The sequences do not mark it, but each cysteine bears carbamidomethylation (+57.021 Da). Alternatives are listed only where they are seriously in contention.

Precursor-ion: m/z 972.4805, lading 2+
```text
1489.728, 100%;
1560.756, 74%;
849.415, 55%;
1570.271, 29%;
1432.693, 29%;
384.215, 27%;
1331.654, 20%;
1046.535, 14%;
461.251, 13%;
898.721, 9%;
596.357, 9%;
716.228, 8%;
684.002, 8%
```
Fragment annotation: 461.251 y5+, 1046.535 y11+, 1331.654 y14+, 1432.693 y15+, 1489.728 y16+, 1560.756 y17+, 849.415 y18++
Candidate: VFHAGTGLDSEGNVVATGGR (90%)
Modified residues: none | Chemical formula: C82H130N26O29 | Monoisotopic mass: 1942.9497 Da | Mass error: -1.7 ppm | Cleavages seen: 7 of 19 | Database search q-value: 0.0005 | Protein match: Phosphoribosylamine--glycine ligase, chloroplastic (PUR2, P52420) | Residues: 462-481 | Protein's organism: Arabidopsis thaliana | Neutral mass: 1942.946 Da

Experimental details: Origin (species): Arabidopsis thaliana. Experimental condition: strain: Col-0; time: 2.5 weeks growth; medium: soil, 16 hour photoperiod. The digest was prepared with trypsin. Spectra were acquired on Q Exactive.